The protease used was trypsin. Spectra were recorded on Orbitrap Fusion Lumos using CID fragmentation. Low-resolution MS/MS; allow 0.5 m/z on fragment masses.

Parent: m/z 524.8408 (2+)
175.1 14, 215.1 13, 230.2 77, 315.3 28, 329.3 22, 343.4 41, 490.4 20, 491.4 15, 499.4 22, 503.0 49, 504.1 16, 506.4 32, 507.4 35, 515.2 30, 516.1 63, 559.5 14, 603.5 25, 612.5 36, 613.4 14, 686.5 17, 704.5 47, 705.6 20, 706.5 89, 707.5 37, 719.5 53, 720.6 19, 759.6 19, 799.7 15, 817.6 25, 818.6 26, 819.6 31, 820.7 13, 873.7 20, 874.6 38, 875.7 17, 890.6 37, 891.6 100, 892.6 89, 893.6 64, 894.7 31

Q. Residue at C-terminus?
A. Arginine (R).

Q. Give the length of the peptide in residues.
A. Number of residues: 7.

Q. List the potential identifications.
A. [+229.1629]-IFLTIGR (secure, 99%)

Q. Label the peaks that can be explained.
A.
- 175.1: y1
- 315.3: a1
- 343.4: b1
- 490.4: b2
- 516.1: prec-H2O++
- 559.5: y5
- 603.5: b3
- 686.5: b4-H2O
- 704.5: b4
- 705.6: b4 13C
- 706.5: y6
- 707.5: y6 13C
- 799.7: b5-H2O
- 817.6: b5
- 874.6: b6
- 875.7: b6 13C

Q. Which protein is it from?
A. Precorrin-6A reductase (Synpcc7942_0021, Q31SB6), residues 131 to 137.